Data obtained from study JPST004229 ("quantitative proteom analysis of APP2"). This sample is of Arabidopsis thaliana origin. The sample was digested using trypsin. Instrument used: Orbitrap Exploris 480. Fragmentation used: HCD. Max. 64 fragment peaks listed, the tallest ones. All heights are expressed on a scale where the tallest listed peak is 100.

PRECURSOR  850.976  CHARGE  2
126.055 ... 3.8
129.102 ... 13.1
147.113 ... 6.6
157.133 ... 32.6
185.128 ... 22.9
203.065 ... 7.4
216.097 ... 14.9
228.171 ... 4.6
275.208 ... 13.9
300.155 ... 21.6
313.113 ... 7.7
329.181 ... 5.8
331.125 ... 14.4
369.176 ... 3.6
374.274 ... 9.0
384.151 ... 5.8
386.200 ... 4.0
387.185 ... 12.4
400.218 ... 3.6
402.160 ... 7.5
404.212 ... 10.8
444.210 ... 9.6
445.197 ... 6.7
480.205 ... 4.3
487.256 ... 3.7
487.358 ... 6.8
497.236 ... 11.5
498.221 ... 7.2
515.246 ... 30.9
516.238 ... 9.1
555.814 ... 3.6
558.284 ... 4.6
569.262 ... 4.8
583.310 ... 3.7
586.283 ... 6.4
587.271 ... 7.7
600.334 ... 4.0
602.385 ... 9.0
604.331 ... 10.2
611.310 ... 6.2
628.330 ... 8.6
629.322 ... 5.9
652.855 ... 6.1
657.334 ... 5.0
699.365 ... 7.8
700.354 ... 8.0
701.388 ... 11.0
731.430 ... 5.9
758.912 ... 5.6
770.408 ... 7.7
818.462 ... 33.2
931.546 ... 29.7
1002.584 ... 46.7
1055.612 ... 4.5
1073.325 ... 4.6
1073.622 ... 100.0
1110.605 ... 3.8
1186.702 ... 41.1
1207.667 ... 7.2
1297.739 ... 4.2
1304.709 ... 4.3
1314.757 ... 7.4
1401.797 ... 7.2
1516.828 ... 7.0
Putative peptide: ALDSQIAALSEDIVKK - 99%
Intensity explained: 80%
Residues the ladder does not order: A1-L2
Labelled peaks:
1073.622 y10
1002.584 y9
1186.702 y11
818.462 y7
157.133 a2
515.246 b5
931.546 y8
185.128 b2
300.155 b3
216.097 SQ internal
331.125 DSQ internal
275.208 y2
129.102 y1-H2O
387.185 b4
497.236 b5-H2O
444.210 LDSQ internal
374.274 y3
602.385 y5
628.330 b6
699.365 b7
313.113 DSQ-H2O internal
770.408 b8
203.065 DS internal
1314.757 y12
1401.797 y13
498.221 b5-NH3
1516.828 y14
487.358 y4
147.113 y1
611.310 b6-NH3
731.430 y6
329.181 SQI internal
758.912 y14^2+
228.171 VK internal
1055.612 y10-H2O
1297.739 y12-NH3
600.334 a6
369.176 b4-H2O
400.218 SQIA internal